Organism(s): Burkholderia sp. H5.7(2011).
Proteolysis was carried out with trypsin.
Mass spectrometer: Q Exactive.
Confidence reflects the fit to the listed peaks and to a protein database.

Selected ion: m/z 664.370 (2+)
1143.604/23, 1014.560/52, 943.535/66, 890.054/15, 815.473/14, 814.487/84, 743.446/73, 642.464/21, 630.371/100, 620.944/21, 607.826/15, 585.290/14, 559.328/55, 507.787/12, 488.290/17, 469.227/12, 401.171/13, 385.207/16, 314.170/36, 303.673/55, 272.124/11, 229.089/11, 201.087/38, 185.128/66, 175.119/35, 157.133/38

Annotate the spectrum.
175.12 = y1 | 488.29 = y4 | 559.33 = y5 | 630.37 = y6 | 743.45 = y7 | 814.49 = y8 | 943.54 = y9 | 1014.56 = y10 | 507.79 = y10^2 | 1143.60 = y11 | 607.83 = y12^2 | 185.13 = b2 | 314.17 = b3 | 385.21 = b4 | 585.29 = b6 | 157.13 = a2 | 201.09 = internal AE | 272.12 = internal AEA

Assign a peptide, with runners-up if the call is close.
LAEAEALAAANKR (almost certain)

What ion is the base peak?
mz=630.371; ion=y6; description=the last 6 residues (AAANKR), charge 1+

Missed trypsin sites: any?
Total missed: 1 (after K12).

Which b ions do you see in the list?
b2, b3, b4 and b6.